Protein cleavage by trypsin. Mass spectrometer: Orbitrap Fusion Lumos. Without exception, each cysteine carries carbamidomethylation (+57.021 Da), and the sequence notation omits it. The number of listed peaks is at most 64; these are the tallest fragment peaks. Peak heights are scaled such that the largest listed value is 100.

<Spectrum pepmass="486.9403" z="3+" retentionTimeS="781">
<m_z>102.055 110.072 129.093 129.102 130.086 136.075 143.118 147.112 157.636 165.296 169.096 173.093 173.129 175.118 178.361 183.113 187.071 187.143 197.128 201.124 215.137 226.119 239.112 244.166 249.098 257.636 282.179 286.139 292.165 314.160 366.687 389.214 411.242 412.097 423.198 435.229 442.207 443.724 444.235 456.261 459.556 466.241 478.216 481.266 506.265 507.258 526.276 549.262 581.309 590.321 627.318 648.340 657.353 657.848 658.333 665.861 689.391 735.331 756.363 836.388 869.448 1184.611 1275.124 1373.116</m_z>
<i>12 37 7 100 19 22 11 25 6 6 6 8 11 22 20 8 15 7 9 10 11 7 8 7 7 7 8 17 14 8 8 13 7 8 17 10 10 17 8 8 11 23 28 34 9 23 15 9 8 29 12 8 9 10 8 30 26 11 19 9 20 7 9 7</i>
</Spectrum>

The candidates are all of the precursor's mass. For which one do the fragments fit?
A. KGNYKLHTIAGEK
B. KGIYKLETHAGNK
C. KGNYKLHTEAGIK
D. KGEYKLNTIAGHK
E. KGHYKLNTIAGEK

Choice B, KGIYKLETHAGNK.

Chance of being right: 99%
Peak assignments: immonium E at 102.06 | immonium H at 110.07 | y1-H2O+ at 129.10 | y1-NH3+ at 130.09 | immonium Y at 136.08 | y1+ at 147.11 | b2-NH3+ at 169.10 | b3-NH3+ at 282.18 | y6++ at 314.16 | y4+ at 389.21 | y8++ at 435.23 | prec-NH3+++ at 481.27 | y5+ at 526.28 | y6+ at 627.32 | b12-NH3++ at 648.34 | y12-NH3++ at 657.35 | y12++ at 665.86 | y7+ at 756.36 | y8+ at 869.45